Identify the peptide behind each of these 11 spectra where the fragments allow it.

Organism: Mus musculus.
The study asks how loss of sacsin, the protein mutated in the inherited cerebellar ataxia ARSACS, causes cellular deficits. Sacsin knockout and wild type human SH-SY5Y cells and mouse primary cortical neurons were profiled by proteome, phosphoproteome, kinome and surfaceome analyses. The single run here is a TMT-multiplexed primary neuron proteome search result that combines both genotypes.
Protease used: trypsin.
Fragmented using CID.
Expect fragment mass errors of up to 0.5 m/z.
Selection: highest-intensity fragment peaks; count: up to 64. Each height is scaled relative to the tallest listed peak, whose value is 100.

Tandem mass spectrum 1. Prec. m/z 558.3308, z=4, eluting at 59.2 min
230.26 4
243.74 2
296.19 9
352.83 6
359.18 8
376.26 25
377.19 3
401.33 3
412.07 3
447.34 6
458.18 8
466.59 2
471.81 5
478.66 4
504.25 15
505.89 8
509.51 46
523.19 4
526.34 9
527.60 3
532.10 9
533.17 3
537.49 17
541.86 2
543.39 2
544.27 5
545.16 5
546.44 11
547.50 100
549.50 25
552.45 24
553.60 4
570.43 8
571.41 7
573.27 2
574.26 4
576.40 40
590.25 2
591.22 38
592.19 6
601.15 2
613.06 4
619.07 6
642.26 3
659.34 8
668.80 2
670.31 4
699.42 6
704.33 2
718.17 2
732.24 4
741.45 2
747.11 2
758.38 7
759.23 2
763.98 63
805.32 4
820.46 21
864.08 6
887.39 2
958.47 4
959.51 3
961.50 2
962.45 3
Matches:
  (tmt)-K(tmt)VDQSVPANEISQK(tmt) (prob. 99%)
Order taken from the database: K1-P7, A8-N9
Fragment ions: {"y3++": 296.19, "y1": 376.26, "y1 13C": 377.19, "y2": 504.25, "y7++": 509.51, "y8-H2O++ or b6-H2O++": 549.50, "y3-H2O": 573.27, "y3": 591.22, "y3 13C": 592.19, "b9++": 699.42, "y4": 704.33, "b10++": 763.98, "b11++": 820.46, "b12++": 864.08}

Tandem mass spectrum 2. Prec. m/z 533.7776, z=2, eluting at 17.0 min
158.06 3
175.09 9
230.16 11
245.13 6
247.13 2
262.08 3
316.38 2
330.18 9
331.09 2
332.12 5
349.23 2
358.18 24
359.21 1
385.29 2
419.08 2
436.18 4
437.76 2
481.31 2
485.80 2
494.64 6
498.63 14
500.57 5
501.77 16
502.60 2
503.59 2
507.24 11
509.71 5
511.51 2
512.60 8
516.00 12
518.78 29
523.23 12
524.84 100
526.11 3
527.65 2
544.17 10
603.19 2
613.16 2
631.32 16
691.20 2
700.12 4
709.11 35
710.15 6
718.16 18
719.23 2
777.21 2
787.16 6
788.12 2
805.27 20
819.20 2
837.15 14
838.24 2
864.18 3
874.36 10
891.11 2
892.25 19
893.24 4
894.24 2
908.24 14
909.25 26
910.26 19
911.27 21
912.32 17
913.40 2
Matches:
  (tmt)-QWSSSSR (prob. 99%)
Order taken from the database: none
Fragment ions: {"y1-NH3": 158.06, "y1": 175.09, "y2-NH3": 245.13, "y2": 262.08, "a1": 330.18, "y3-NH3": 332.12, "b1": 358.18, "b1 13C": 359.21, "y4-NH3": 419.08, "y4": 436.18, "a2": 516.00, "y5": 523.23, "p-H2O++": 524.84, "b2-H2O": 526.11, "b2": 544.17, "b3": 631.32, "b4-H2O": 700.12, "y6": 709.11, "y6 13C": 710.15, "b4": 718.16, "b4 13C": 719.23, "b5-H2O": 787.16, "b5-H2O 13C": 788.12, "b5": 805.27, "b6-H2O": 874.36, "b6": 892.25, "b6 13C": 893.24}

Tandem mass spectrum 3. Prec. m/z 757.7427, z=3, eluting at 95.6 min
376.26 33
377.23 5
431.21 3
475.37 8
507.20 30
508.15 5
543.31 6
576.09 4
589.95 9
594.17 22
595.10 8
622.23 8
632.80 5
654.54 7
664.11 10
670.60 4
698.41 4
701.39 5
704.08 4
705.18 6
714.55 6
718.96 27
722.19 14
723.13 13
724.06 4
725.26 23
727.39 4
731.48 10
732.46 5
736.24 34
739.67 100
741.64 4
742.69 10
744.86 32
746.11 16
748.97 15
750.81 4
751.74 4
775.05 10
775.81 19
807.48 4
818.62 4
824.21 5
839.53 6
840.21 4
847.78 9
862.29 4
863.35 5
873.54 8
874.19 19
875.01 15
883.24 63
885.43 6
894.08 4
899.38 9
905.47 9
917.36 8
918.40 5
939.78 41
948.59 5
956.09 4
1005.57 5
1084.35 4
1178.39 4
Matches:
  (tmt)-TVLC(cam)TLGGFEELQSMK(tmt) (prob. 90%)
Order taken from the database: T1-L3, C4-L6, G7-F9
Fragment ions: {"y1": 376.26, "y1 13C": 377.23, "y2": 507.20, "y2 13C": 508.15, "b3": 543.31, "b9++": 589.95, "y3": 594.17, "y3 13C": 595.10, "b11++": 718.96, "y4": 722.19, "y11-H2O++": 725.26, "b12++ or y12-H2O++": 775.81, "b13++": 839.53, "b14++": 883.24, "b6-H2O": 899.38, "b6": 917.36, "b6 13C": 918.40, "b15-H2O++": 939.78, "b15++": 948.59, "b9": 1178.39}

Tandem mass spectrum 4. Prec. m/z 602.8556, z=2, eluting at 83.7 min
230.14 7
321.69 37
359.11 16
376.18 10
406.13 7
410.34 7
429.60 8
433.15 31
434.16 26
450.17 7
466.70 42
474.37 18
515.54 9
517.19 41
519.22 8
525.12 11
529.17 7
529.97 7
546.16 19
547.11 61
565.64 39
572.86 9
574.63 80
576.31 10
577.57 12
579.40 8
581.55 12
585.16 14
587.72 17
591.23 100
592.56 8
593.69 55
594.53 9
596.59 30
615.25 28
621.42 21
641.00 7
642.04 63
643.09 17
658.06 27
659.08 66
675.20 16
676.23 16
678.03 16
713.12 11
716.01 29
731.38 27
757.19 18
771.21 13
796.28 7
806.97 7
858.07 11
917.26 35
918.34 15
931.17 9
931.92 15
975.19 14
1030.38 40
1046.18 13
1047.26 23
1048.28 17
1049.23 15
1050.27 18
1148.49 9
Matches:
  (tmt)-GFLPSWLR (prob. 99%)
Order taken from the database: G1-F2, P4-S5
Fragment ions: {"a2": 406.13, "a3": 519.22, "b3-H2O": 529.17, "b3": 547.11, "p-H2O++": 593.69, "y5-NH3": 641.00, "y5": 658.06, "b5-H2O": 713.12, "b5": 731.38, "y6": 771.21, "b6": 917.26, "b7": 1030.38}

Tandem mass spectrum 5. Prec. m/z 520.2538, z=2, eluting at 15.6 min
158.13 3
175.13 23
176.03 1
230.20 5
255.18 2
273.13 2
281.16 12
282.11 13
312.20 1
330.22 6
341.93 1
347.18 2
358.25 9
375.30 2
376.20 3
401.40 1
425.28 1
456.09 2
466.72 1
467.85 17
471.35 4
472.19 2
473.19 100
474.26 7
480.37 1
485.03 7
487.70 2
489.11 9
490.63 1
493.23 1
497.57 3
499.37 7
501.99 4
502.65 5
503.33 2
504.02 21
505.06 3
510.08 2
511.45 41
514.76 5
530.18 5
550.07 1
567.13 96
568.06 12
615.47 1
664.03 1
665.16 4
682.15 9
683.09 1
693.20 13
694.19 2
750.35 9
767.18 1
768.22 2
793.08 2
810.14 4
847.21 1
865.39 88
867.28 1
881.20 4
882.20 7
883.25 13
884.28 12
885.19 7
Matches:
  (tmt)-QDGYGDR (prob. 99%)
Order taken from the database: none
Fragment ions: {"y1-NH3": 158.13, "y1": 175.13, "y2-NH3": 273.13, "b1": 358.25, "b2": 473.19, "b2 13C": 474.26, "p-H2O++": 511.45, "b3": 530.18, "y5": 567.13, "y5 13C": 568.06, "y6": 682.15, "y6 13C": 683.09, "b4": 693.20, "b4 13C": 694.19, "b5": 750.35, "b6": 865.39}

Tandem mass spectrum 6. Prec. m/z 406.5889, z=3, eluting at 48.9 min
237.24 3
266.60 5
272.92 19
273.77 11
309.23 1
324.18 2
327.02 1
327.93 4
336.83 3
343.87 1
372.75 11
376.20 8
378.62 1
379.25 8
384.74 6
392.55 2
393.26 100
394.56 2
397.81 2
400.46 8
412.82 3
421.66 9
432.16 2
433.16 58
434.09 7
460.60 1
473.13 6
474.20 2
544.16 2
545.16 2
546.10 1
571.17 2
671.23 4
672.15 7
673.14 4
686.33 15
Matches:
  (tmt)-ELEALGK(tmt) (prob. 30%)
  (tmt)-VEDVLGK(tmt) (prob. 20%)
  (tmt)-VLEDVGK(tmt) (prob. 15%)
  (tmt)-DEVVLGK(tmt) (prob. 10%)
  anything else (prob. 25%)
The evidence is split between these peptides.
Fragment ions for the leading candidate: {"b4++": 336.83, "y1": 376.20, "b5++": 393.26, "b6-H2O++": 412.82, "y2": 433.16, "y2 13C": 434.09, "b4": 672.15}

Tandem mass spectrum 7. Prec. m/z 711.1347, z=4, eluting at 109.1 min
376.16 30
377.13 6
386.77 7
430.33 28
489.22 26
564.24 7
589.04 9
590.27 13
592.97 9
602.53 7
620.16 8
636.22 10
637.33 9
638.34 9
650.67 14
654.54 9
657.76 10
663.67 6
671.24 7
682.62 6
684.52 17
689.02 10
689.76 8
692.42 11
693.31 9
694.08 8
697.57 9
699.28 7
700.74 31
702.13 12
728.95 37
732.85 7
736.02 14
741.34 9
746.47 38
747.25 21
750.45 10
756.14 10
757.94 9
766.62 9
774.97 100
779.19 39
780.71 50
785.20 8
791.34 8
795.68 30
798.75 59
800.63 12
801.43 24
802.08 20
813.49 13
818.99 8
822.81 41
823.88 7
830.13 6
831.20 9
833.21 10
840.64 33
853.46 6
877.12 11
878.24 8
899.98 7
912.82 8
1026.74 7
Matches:
  (tmt)-DLAEEGVLEEAEFYNITSLIK(tmt) (prob. 90%)
Order taken from the database: D1-E10, F13-I16, T17-S18
Fragment ions: {"y1": 376.16, "y1 13C": 377.13, "a2": 430.33, "y2": 489.22, "y3": 602.53, "b10++": 657.76, "b11-H2O++": 684.52, "y10++": 728.95, "b12++": 757.94, "b16++": 1026.74}

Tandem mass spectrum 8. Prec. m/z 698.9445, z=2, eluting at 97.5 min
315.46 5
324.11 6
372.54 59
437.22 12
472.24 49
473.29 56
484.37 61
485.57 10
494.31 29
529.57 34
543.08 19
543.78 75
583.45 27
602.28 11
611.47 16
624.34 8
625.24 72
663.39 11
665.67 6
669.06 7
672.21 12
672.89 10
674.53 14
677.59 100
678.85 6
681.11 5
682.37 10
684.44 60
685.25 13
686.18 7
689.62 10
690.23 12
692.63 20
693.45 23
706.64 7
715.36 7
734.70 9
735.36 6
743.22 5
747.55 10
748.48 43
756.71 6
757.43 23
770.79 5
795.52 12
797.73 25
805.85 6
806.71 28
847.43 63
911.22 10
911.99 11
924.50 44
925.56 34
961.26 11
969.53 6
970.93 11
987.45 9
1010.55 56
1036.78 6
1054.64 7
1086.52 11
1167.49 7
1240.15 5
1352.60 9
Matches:
  (tmt)-LEPLLEPK(tmt) (prob. 90%)
Order taken from the database: P3-L4, P7-K8
Fragment ions: {"b2": 472.24, "y2": 473.29, "y3": 602.28, "b4": 682.37, "p-H2O++": 690.23, "y4": 715.36, "b5": 795.52, "b6": 924.50, "y6": 925.56, "y7-H2O": 1036.78, "y7": 1054.64}

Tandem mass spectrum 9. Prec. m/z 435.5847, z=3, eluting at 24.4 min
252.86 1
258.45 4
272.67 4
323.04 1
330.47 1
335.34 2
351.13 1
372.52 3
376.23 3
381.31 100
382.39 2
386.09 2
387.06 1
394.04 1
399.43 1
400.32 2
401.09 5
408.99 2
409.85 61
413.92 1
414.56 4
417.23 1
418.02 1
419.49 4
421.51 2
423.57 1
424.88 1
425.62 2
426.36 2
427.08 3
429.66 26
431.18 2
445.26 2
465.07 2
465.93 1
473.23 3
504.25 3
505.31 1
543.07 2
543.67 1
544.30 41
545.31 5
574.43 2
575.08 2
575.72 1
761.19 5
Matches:
  (tmt)-NTVPC(cam)QK(tmt) (prob. 90%)
Order taken from the database: N1-V3, P4-C5
Fragment ions: {"y1": 376.23, "y4++": 381.31, "b5++": 401.09, "p-H2O+++": 429.66, "y2": 504.25, "y2 13C": 505.31, "b3": 544.30, "b3 13C": 545.31, "y4": 761.19}

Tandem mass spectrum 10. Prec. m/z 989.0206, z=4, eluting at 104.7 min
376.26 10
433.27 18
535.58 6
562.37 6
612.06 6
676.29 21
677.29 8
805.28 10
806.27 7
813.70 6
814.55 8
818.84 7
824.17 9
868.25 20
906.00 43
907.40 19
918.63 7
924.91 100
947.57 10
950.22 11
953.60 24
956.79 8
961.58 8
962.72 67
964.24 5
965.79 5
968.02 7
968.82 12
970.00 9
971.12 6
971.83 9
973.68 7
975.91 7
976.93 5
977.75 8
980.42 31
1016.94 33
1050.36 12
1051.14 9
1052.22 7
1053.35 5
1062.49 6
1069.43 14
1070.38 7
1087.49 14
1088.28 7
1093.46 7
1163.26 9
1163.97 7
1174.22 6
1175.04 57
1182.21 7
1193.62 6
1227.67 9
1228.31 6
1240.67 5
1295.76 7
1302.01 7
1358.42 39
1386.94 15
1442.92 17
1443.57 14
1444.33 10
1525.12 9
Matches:
  (tmt)-TSTVDLPIESQLLWQLDREM(ox)LGLYTENEGK(tmt) (prob. 90%)
Order taken from the database: T1-L13, W14-R18, M20-L23, Y24-T25
Fragment ions: {"y1": 376.26, "y2": 433.27, "y3": 562.37, "y4": 676.29, "y4 13C": 677.29, "y5": 805.28, "y5 13C": 806.27, "y7": 1069.43, "y7 13C": 1070.38, "b18++": 1163.26, "y17++": 1163.97, "b19++": 1227.67, "b23++": 1442.92}

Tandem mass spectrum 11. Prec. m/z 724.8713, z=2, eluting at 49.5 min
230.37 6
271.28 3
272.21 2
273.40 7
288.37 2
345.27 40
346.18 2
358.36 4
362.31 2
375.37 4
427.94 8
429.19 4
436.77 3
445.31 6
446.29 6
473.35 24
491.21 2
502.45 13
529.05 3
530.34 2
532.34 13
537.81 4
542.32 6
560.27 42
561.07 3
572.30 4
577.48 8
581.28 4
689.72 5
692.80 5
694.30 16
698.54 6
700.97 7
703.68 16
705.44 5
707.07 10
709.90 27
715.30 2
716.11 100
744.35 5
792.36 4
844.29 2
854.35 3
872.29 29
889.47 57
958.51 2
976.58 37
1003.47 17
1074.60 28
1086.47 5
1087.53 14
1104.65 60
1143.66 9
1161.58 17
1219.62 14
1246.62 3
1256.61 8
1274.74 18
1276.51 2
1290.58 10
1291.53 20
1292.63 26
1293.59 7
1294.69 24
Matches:
  (tmt)-DQSPSQMASLR (prob. 99%)
Order taken from the database: P4-S5
Fragment ions: {"y2-NH3": 271.28, "y2": 288.37, "b1": 345.27, "y3-NH3": 358.36, "y3": 375.37, "y4": 446.29, "b2": 473.35, "a3": 532.34, "b3-H2O": 542.32, "b3": 560.27, "b3 13C": 561.07, "y5": 577.48, "y6": 705.44, "p-H2O++": 716.11, "b5": 744.35, "y8": 889.47, "y9-H2O": 958.51, "y9": 976.58, "b7": 1003.47, "b8": 1074.60, "y10-NH3": 1087.53, "y10": 1104.65, "b9-H2O": 1143.66, "b9": 1161.58, "b10-H2O": 1256.61, "b10": 1274.74}